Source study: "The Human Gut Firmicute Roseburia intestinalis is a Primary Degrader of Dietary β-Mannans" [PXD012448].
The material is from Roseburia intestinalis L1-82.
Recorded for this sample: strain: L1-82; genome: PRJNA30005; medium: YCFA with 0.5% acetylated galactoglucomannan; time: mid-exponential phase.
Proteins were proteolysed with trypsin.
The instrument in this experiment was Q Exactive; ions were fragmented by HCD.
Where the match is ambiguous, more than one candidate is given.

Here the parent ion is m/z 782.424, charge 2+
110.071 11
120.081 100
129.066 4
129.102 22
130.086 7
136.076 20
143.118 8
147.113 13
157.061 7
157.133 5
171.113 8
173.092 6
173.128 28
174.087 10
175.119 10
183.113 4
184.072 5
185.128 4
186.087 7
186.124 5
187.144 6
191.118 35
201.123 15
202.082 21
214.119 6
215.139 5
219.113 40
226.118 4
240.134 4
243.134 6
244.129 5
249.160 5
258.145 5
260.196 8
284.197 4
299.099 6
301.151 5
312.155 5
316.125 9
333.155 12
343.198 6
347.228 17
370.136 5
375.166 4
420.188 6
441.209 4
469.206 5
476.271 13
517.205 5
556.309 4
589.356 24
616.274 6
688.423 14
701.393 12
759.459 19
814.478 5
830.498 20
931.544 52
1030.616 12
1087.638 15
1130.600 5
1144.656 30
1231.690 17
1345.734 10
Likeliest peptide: FANSGGVTAAVLESLK (prob. 99%)
PTMs: none; Formula: C69H114N18O23; Monoisotopic mass: 1562.8304 Da; Explained intensity: 84%; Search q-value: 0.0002; Source protein: Iron hydrogenase 1 (RIL182_02332, A0AAQ2Z6R5); Location: 376-391; Species: Roseburia intestinalis
Marked peaks:
| m/z | ion |
|---|---|
| 147.113 | y1 |
| 260.196 | y2 |
| 347.228 | y3 |
| 476.271 | y4 |
| 589.356 | y5 |
| 688.423 | y6 |
| 759.459 | y7 |
| 830.498 | y8 |
| 931.544 | y9 |
| 1030.616 | y10 |
| 1087.638 | y11 |
| 1144.656 | y12 |
| 1231.690 | y13 |
| 1345.734 | y14 |
| 219.113 | b2 |
| 333.155 | b3 |
| 420.188 | b4 |
| 129.102 | y1-H2O |
| 130.086 | y1-NH3 |
| 316.125 | b3-NH3 |
| 517.205 | b6-NH3 |
| 616.274 | b7-NH3 |
| 191.118 | a2 |
| 143.118 | AV-CO internal |
| 171.113 | AV internal |
| 173.092 | TA internal |
| 173.128 | VT-CO internal |
| 174.087 | NS-CO internal |
| 183.113 | VT-H2O internal |
| 184.072 | NS-H2O internal |
| 186.087 | AN internal |
| 201.123 | VT internal |
| 202.082 | NS internal |
| 214.119 | GGV internal |
| 215.139 | LE-CO internal |
| 226.118 | TAA-H2O internal |
| 240.134 | GVT-H2O internal |
| 243.134 | LE internal |
| 244.129 | TAA internal |
| 258.145 | GVT internal |
| 284.197 | AVL internal |
| 301.151 | SGGV internal |
| 343.198 | VTAA internal |
| 120.081 | immonium F |